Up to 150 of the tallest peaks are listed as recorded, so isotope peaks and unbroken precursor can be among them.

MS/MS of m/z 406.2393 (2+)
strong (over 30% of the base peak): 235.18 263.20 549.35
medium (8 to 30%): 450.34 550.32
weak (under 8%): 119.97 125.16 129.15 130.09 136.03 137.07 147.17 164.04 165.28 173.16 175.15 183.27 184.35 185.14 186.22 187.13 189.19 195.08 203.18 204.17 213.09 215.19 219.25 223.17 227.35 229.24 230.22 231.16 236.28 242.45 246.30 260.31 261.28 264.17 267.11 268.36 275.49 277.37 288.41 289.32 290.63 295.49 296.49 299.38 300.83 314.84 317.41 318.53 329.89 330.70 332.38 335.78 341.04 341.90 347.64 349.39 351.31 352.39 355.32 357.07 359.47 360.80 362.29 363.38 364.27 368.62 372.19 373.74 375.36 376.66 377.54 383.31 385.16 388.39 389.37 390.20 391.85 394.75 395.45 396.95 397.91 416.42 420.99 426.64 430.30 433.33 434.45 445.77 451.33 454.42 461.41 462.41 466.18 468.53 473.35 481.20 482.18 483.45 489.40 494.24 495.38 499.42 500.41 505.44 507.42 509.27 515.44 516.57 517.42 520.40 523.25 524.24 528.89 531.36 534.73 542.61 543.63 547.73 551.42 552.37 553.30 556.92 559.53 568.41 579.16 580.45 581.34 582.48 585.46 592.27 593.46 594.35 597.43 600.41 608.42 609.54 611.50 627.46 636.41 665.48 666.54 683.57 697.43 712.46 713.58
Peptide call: VYVVFGK 99%
PTMs: none | Elemental formula: C41H62N8O9 | Monoisotopic mass: 810.4640 Da | Intensity explained: 86% | Bond coverage: 4 of 6 | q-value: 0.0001 | Order not fixed by the main ion series: F5-K7
Identified fragments: 351.31 y3; 450.34 y4; 549.35 y5; 712.46 y6; 263.20 b2; 362.29 b3; 461.41 b4; 235.18 a2; 136.03 immonium Y; 352.39 y3+i; 363.38 b3+i; 451.33 y4+i; 462.41 b4+i; 550.32 y5+i; 713.58 y6+i

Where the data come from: Species listed for the study: Bathymodiolus thermophilus and Bathymodiolus azoricus. Sample conditions: material: gill tissue. Peptides were generated by digestion with trypsin. Fragment m/z values are accurate only to about 0.5.